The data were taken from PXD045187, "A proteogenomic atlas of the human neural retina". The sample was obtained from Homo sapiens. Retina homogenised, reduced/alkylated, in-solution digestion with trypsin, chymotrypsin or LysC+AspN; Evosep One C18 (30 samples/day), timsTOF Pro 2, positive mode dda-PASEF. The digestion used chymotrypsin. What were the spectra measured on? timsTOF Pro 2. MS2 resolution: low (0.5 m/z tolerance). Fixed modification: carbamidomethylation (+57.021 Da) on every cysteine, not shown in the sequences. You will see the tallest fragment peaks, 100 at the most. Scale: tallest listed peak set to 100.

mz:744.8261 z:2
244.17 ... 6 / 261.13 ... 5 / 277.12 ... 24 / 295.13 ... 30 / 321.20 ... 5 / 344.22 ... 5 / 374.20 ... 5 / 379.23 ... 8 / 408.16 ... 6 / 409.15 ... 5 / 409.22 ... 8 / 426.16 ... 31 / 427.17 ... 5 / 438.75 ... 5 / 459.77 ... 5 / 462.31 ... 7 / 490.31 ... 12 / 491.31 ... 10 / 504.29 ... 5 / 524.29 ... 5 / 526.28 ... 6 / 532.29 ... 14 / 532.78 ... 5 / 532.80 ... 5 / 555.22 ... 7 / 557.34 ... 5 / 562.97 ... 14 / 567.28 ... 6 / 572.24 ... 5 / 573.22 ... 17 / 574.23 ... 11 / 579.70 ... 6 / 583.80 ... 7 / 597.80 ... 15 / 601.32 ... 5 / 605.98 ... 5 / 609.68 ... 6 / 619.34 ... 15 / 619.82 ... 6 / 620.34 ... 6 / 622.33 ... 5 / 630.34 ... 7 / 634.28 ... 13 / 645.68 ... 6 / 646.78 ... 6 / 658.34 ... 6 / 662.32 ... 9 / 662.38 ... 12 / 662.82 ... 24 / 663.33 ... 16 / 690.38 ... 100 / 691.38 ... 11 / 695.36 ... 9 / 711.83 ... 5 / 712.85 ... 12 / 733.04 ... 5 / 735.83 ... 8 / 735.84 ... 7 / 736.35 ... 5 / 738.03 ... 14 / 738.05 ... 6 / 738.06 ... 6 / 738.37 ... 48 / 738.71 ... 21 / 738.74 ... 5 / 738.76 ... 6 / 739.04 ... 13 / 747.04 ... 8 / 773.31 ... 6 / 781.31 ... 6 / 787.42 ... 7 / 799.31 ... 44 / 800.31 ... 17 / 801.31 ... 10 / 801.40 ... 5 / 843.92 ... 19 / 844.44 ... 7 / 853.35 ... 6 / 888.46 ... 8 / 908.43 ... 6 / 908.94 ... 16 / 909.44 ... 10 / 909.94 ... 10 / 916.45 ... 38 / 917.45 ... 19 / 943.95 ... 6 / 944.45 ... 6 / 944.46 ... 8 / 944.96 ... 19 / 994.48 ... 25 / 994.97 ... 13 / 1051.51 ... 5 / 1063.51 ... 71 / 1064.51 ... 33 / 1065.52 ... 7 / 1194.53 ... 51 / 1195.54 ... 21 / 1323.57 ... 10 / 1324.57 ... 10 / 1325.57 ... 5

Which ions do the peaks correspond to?
y2: 295.13
y3: 426.16
y4: 573.22
y6: 799.31
b5: 490.31
b6: 619.34
b7: 690.38
b8: 787.42
b9: 916.45
b10: 1063.51
b10 2+: 532.29
b11: 1194.53
b11 2+: 597.80
b12: 1323.57
y2-H2O: 277.12
y3-H2O: 408.16
y4-H2O: 555.22
y6-H2O: 781.31
b6-H2O: 601.32
a5: 462.31
a9: 888.46
b12 2+ or a7: 662.32
prec-H2O 2+: 735.83
y3 13C: 427.17
b7 13C: 691.38
y6 13C: 800.31
b9 13C: 917.45
b10 13C: 1064.51
b11 13C: 1195.54
b12 13C: 1324.57

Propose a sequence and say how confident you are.
* APIHAEAPEFMEM(+15.99): confident

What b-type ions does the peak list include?
b5, b6, b7, b8, b9, b10, b11 and b12.